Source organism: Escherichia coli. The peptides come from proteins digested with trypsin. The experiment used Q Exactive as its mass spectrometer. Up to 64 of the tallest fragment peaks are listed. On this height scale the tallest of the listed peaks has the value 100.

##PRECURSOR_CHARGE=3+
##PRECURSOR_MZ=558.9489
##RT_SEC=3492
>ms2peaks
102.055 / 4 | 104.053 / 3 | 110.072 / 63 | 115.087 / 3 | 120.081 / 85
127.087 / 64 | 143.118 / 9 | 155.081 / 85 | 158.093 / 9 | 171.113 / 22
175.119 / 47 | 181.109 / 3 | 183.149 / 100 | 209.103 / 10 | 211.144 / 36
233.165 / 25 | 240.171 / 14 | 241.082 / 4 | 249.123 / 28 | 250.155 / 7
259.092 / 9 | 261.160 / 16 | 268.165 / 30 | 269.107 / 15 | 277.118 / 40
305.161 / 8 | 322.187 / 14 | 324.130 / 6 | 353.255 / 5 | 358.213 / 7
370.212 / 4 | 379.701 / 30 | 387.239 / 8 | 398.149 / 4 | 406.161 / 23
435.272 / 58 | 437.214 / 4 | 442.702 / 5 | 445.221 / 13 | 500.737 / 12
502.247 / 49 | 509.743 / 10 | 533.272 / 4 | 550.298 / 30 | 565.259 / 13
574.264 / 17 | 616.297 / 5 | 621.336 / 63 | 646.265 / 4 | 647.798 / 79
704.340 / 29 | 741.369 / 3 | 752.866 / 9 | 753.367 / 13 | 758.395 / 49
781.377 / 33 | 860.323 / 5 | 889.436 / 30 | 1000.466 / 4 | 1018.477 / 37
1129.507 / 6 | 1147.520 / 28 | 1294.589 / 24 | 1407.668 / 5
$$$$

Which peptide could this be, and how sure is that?
IGPLFEEMHADLFR
Posterior probability: 99%

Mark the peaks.
| m/z | ion |
|---|---|
| 102.055 | imm. E |
| 104.053 | imm. M |
| 110.072 | imm. H |
| 120.081 | imm. F |
| 127.087 | internal GP-28 |
| 143.118 | a2 |
| 155.081 | internal GP |
| 158.093 | y1-17 |
| 171.113 | b2 |
| 175.119 | y1 |
| 181.109 | internal HA-28 |
| 183.149 | internal PL-28 |
| 209.103 | internal HA |
| 211.144 | internal PL |
| 233.165 | internal LF-28 |
| 240.171 | a3 |
| 241.082 | internal EE-18 |
| 249.123 | internal FE-28 |
| 250.155 | b3-18 |
| 259.092 | internal EE |
| 261.160 | internal LF |
| 268.165 | b3 |
| 269.107 | internal MH |
| 277.118 | internal FE |
| 305.161 | y2-17 |
| 322.187 | y2 |
| 324.130 | internal HAD |
| 358.213 | internal PLF |
| 379.701 | y6^2+ |
| 398.149 | internal EMH |
| 406.161 | internal FEE |
| 435.272 | y3 |
| 437.214 | internal HADL |
| 445.221 | y7^2+ |
| 500.737 | y8-18^2+ |
| 502.247 | y12^3+ |
| 509.743 | y8^2+ |
| 533.272 | y4-17 |
| 550.298 | y4 |
| 565.259 | y9-18^2+ |
| 574.264 | y9^2+ |
| 616.297 | internal PLFEE |
| 621.336 | y5 |
| 647.798 | y10^2+ |
| 704.340 | y11^2+ |
| 741.369 | y6-17 |
| 752.866 | y12^2+ |
| 753.367 | y12^2+ isotope |
| 758.395 | y6 |
| 781.377 | y13^2+ |
| 889.436 | y7 |
| 1000.466 | y8-18 |
| 1018.477 | y8 |
| 1129.507 | y9-18 |
| 1147.520 | y9 |
| 1294.589 | y10 |
| 1407.668 | y11 |